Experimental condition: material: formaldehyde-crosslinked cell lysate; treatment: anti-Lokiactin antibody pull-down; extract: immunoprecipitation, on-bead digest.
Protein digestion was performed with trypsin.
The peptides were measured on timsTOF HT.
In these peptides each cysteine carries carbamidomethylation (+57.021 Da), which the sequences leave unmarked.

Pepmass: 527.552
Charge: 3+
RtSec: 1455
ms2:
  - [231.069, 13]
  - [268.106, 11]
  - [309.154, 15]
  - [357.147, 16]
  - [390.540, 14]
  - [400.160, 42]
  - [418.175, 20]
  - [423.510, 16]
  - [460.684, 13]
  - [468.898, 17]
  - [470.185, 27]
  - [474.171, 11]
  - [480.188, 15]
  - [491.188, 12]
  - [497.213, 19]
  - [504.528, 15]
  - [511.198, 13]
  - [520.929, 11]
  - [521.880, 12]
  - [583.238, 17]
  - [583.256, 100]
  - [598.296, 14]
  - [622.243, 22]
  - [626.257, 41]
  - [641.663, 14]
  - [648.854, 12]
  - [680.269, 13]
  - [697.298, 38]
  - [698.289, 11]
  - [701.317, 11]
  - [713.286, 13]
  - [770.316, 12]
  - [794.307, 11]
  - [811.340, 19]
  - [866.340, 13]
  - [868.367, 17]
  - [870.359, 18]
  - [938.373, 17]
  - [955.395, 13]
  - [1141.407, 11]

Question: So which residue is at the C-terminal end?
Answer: The residue is lysine (K).

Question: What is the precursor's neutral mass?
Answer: The m/z less the proton mass (1.00728), all multiplied by 3, is 1579.634 Da.

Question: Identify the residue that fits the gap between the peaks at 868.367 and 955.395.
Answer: They sit 87.028 apart, and that matches serine (S) (residue mass 87.032).

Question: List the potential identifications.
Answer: FHDPESGNNFCEK (confidence 99%)

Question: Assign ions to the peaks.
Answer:
y4: 583.256
y5 +N: 697.298
y6 +N: 811.340
y7 +G: 868.367
y8 +S: 955.395
b3 +FHD: 400.160
b4 +P: 497.213
b5 +E: 626.257
b6 +S: 713.286
b6(2+): 357.147
b7 +G: 770.316
y3-H2O: 418.175
y5-NH3: 680.269
y6-NH3: 794.307
y8-NH3: 938.373
b8-H2O: 866.340
b9-NH3(2+): 491.188
precursor-NH3(3+): 521.880

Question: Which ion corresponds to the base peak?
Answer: m/z 583.256 is y4: the last 4 residues (FCEK), charge 1+.

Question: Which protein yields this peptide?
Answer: Serine/threonine-protein kinase PknD (NEF87_001219, A0ABY6HN43), residues 232 to 244.

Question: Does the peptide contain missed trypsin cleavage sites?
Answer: Zero.